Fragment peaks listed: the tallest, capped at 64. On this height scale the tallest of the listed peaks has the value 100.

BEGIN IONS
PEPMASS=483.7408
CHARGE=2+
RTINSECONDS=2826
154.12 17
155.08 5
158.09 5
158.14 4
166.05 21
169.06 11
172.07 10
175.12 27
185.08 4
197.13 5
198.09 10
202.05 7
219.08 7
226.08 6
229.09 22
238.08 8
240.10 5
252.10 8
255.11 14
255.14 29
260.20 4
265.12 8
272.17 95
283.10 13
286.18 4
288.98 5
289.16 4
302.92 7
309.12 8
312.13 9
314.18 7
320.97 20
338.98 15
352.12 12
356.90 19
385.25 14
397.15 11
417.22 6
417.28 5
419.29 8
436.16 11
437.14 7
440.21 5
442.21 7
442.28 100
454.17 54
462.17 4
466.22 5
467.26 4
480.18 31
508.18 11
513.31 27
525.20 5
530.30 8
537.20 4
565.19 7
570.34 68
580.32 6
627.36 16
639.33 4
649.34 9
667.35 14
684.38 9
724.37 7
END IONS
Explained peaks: 175.12 [y1] | 272.17 [y2] | 385.25 [y3] | 442.28 [y4] | 513.31 [y5] | 570.34 [y6] | 684.38 [y7] | 169.06 [b2] | 226.08 [b3] | 283.10 [b4] | 397.15 [b5] | 454.17 [b6] | 158.09 [y1-NH3] | 255.14 [y2-NH3] | 667.35 [y7-NH3] | 724.37 [y8-NH3] | 436.16 [b6-H2O] | 437.14 [b6-NH3] | 508.18 [b7-NH3] | 565.19 [b8-NH3] | 198.09 [a3] | 255.11 [a4] | 172.07 [int GN] | 229.09 [int GGN]
Match: (pyro)-QGGGNGAGLPR - 0.99
Modifications: cyclisation to pyroglutamate on the N-terminus | Chemical formula: C39H63N15O14 | Intensity explained: 63% | Taxon: Chlamydomonas reinhardtii | Neutral mass: 965.467 Da | Order not fixed by the main ion series: Q1-G2

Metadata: In terms of species, the sample is from Chlamydomonas reinhardtii. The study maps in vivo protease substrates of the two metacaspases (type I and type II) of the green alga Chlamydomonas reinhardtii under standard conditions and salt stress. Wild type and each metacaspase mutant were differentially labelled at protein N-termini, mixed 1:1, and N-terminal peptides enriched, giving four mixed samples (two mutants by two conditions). Peptides were generated by digestion with trypsin. Tandem mass spectra were obtained on Q Exactive HF.